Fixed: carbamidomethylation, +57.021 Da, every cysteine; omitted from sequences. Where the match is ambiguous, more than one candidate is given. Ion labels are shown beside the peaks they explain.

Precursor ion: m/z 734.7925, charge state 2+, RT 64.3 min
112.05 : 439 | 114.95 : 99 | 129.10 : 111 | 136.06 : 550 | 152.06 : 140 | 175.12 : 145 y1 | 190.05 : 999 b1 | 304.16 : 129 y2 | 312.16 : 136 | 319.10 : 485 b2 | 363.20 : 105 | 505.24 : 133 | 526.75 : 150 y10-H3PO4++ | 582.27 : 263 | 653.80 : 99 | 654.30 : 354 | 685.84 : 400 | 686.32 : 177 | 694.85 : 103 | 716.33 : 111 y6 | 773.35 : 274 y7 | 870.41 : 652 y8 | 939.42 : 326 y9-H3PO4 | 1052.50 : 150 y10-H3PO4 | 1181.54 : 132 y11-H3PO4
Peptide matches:
- [Acetyl]-M[Oxidation]EIS[Phospho]PGSSTHER - high, 99%
Modified residues: acetylation on the N-terminus, oxidation on M1 and phosphorylation on S4
Formula: C55H90N17O26PS
Explained intensity: 53%
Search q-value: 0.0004
Protein match: Cyclin-dependent kinase 12 (cdk-12, P46551)
Location: 1-12
Protein's organism: Caenorhabditis elegans
Neutral mass: 1467.570 Da
Order taken from the database: I3-S4, S7-H10

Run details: The biological material was derived from Caenorhabditis elegans. Recorded for this sample: material: whole animals, neuronal proteins labelled by TurboID; genotype: pkc-1(nj3) loss of function; pan-neuronal TurboID; time: young adult; extract: streptavidin-enriched proteins, phosphopeptides. Cleavage enzyme: trypsin. MS/MS on Q Exactive HF, fragmentation by HCD.